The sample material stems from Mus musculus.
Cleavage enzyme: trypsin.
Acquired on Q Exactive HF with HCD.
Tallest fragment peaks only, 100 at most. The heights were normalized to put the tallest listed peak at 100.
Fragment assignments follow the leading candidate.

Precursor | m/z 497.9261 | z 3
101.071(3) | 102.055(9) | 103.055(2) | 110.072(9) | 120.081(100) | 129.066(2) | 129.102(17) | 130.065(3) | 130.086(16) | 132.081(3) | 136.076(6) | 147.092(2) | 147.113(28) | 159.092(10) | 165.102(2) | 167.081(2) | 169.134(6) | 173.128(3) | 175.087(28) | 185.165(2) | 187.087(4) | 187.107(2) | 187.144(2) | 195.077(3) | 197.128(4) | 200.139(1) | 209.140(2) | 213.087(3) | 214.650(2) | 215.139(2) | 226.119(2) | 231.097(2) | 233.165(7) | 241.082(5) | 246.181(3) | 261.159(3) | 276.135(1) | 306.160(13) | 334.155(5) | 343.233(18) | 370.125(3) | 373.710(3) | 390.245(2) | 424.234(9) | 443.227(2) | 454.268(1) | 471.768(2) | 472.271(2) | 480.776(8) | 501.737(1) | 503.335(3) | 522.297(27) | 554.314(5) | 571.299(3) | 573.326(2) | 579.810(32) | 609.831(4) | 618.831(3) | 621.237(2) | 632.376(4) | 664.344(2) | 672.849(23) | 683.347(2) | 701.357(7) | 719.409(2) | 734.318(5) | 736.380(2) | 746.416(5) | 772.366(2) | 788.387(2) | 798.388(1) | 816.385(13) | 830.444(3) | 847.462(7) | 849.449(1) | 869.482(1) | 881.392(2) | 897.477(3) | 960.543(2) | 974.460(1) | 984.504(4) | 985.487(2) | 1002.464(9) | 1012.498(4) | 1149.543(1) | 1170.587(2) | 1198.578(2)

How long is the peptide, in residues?
Length: 12 residues.

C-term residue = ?
Lysine, written K.

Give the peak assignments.
147.11	y1
246.18	y2
343.23	y3
472.27	y4
573.33	y5
471.77	y8++
522.30	y9++
579.81	y10++
672.85	y11++
334.16	b2
1149.54	b9
129.10	y1-H2O
130.09	y1-NH3
454.27	y4-H2O
571.30	y10-NH3++
306.16	a2
169.13	int. PV-CO
197.13	int. PV
213.09	int. TE-H2O
231.10	int. TE
102.06	immonium E
120.08	immonium F
159.09	immonium W

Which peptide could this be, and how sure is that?
FWDTRNVTEPVK
Certainty: near certain
Alternative assignments: none close
Another precursor seems to contribute: EEEFLTNELSRK, 3+, precursor 498.92. Ions: y3 390.25, y5 632.38, y6 746.42, y7 847.46, y8 960.54